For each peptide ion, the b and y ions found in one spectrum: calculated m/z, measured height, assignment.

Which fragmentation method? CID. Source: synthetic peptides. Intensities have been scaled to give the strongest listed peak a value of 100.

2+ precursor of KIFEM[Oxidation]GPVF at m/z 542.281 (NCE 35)
918.48; 100% (b8)
459.74; 27% (b8++)
166.09; 24% (y1)
518.30; 10% (b4)
419.23; 9% (y4)
389.25; 7% (b3)
410.21; 7% (b7++)
665.33; 7% (b5)
566.26; 6% (y5)
695.31; 6% (y6)
842.38; 6% (y7)
722.35; 5% (b6)
242.19; 2% (b2)
361.68; 2% (b6++)
362.21; 2% (y3)
819.41; 1% (b7)

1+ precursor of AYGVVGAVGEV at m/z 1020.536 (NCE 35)
903.46; 100% (b10)
786.44; 34% (y9)
618.32; 17% (b7)
630.35; 6% (y7)
717.39; 4% (b8)
729.41; 4% (y8)
403.22; 3% (y4)
474.26; 2% (y5)
547.29; 2% (b6)
391.20; 1% (b4)
949.50; 1% (y10)

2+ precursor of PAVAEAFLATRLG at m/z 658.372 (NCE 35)
564.31; 100% (b11++)
620.86; 40% (b12++)
630.39; 21% (y6)
517.31; 18% (y5)
777.46; 16% (y7)
446.27; 12% (y4)
799.43; 11% (b8)
848.50; 10% (y8)
870.47; 10% (b9)
977.54; 9% (y9)
1048.58; 9% (y10)
539.28; 8% (b6)
686.35; 7% (b7)
1127.62; 7% (b11)
345.22; 6% (y3)
609.85; 6% (y12++)
468.25; 5% (b5)
971.52; 5% (b10)
1147.65; 5% (y11)
268.17; 3% (b3)
339.20; 3% (b4)
315.70; 1% (y6++)
574.33; 1% (y11++)
1218.68; 1% (y12)

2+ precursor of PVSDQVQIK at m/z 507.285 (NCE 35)
817.44; 100% (y7)
916.51; 18% (y8)
197.13; 14% (b2)
615.38; 9% (y5)
867.46; 8% (b8)
399.19; 6% (b4)
730.41; 6% (y6)
754.37; 5% (b7)
487.32; 4% (y4)
626.31; 4% (b6)
260.20; 3% (y2)
284.16; 3% (b3)
388.26; 3% (y3)
527.25; 2% (b5)
147.11; 1% (y1)
458.76; 1% (y8++)

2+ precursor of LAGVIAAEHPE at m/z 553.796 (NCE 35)
766.37; 100% (y7)
653.29; 65% (y6)
341.22; 33% (b4)
582.25; 32% (y5)
922.46; 26% (y9)
454.30; 25% (b5)
525.34; 18% (b6)
511.21; 14% (y4)
862.48; 11% (b9)
242.15; 9% (b3)
382.17; 9% (y3)
725.42; 9% (b8)
596.38; 8% (b7)
185.13; 7% (b2)
245.11; 6% (y2)
497.25; 6% (y10++)
480.27; 5% (b10++)
383.69; 4% (y7++)
865.44; 3% (y8)
461.74; 2% (y9++)
959.53; 2% (b10)
993.50; 2% (y10)

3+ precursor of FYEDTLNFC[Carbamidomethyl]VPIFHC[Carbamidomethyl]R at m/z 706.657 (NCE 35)
904.42; 100% (y14++)
839.90; 29% (y13++)
675.32; 17% (y10++)
732.36; 11% (y5)
311.14; 10% (b2)
829.41; 10% (y6)
985.95; 10% (y15++)
782.38; 9% (y12++)
415.21; 7% (y6++)
618.29; 7% (y9++)
440.18; 4% (b3)
544.76; 4% (y8++)
555.21; 3% (b4)
619.28; 3% (y4)
656.26; 3% (b5)
769.34; 3% (b6)
464.74; 2% (y7++)
472.21; 2% (y3)
928.48; 2% (y7)
366.68; 1% (y5++)
883.38; 1% (b7)
1030.45; 1% (b8)